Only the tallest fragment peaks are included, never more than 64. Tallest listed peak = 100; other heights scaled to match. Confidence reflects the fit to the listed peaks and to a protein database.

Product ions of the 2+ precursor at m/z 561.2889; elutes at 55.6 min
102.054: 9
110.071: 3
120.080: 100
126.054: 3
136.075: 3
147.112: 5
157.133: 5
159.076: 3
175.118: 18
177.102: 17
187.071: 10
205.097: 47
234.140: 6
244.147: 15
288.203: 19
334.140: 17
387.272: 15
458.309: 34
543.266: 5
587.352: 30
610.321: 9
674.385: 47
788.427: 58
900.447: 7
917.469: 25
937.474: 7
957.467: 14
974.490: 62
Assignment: FGENSEAVIR [probable, 90%]
Modified residues: none | Molecular formula: C48H76N14O17 | Theoretical neutral mass: 1120.5513 Da | Precursor mass error: +10.7 ppm | Cleavages seen: 9 of 9 | Species: Heligmosomoides polygyrus
Peak identities: 175.118 [y1] | 288.203 [y2] | 387.272 [y3] | 458.309 [y4] | 587.352 [y5] | 674.385 [y6] | 788.427 [y7] | 917.469 [y8] | 974.490 [y9] | 205.097 [b2] | 334.140 [b3] | 900.447 [y8-17] | 957.467 [y9-17] | 177.102 [a2] | 159.076 [int GE-28] | 187.071 [int GE] | 102.054 [immonium E] | 120.080 [immonium F]

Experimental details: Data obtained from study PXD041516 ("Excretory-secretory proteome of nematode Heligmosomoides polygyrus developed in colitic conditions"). Sample source (organism): Heligmosomoides polygyrus bakeri. Peptides were produced with trypsin as the protease. Data acquired on LTQ Orbitrap Elite.